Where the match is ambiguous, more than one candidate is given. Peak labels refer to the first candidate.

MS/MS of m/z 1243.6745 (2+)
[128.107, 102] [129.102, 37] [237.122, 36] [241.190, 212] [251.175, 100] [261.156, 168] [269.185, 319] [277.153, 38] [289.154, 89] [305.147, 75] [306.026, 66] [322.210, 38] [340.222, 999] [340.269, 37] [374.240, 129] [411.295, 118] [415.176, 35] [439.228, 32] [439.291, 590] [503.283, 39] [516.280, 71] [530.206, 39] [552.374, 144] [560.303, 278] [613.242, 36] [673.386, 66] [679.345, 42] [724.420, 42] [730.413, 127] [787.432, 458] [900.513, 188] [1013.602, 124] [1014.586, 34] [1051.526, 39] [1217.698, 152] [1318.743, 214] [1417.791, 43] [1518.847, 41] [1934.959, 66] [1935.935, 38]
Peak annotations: y2 261.156 | y3 374.240 | y4 503.283 | y5 560.303 | y6 673.386 | y7 730.413 | y8 787.432 | y9 900.513 | y10 1013.602 | y12 1217.698 | y13 1318.743 | y14 1417.791 | y15 1518.847 | y19 1934.959 | b2 269.185 | b3 340.222 | b4 439.291 | b5 552.374 | b7 724.420 | y1-H2O 129.102 | b2-H2O 251.175 | b3-H2O 322.210 | b10-H2O 1051.526 | a1 128.107 | a2 241.190 | a4 411.295
Proposed peptides:
* [Acetyl]-LIAVIGDEDTVTGFLLGGIGELNK - 0.90
Molecular formula: C112H184N26O37 | Calculated monoisotopic mass: 2485.3316 Da | Error: +1.2 ppm | Bond coverage: 18 of 23 | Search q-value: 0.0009 | Protein match: V-type proton ATPase subunit F (ATP6V1F, Q16864) | Residues: 7-30 | Observed mass: 2485.334 Da

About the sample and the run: The sample derives from Homo sapiens. Sample conditions: run type: fraction series; material: kidney cortex biopsy, pooled; fraction: gel slice 23. The digestion used trypsin. MS/MS acquired on Q Exactive HF.